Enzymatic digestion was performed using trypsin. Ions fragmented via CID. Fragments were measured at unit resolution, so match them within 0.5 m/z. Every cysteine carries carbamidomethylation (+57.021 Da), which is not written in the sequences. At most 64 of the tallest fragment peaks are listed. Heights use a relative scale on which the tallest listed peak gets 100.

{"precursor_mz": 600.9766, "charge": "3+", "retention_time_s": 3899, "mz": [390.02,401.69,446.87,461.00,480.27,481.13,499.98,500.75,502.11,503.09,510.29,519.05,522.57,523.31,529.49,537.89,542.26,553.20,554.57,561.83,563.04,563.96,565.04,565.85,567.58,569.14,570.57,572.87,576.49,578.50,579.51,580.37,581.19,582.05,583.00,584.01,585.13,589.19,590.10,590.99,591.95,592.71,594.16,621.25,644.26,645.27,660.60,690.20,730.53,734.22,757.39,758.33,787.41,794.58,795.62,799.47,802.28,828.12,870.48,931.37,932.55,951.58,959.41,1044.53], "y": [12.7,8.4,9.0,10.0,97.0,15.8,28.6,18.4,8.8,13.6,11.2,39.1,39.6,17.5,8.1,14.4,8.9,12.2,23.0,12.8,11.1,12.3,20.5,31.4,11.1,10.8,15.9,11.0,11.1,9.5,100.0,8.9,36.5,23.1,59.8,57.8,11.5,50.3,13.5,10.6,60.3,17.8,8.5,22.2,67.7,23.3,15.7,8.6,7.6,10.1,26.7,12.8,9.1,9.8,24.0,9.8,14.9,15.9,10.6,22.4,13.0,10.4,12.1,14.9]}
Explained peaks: 401.69 = b8^2; 503.09 = b5; 522.57 = b10^2; 579.51 = b11^2; 644.26 = y5; 645.27 = y5 13C; 757.39 = y6; 758.33 = y6 13C; 795.62 = y14^2; 799.47 = b14^2; 802.28 = b8; 828.12 = b15^2; 870.48 = y7; 931.37 = b9; 932.55 = b9 13C; 1044.53 = b10
Plausible peptides:
1. NPPPPEGIEIIYNYGK: fairly high
PTMs: none
Calculated mass: 1799.9094 Da
Mass error: -0.8 ppm
Matched intensity: 30%
Observed mass: 1799.908 Da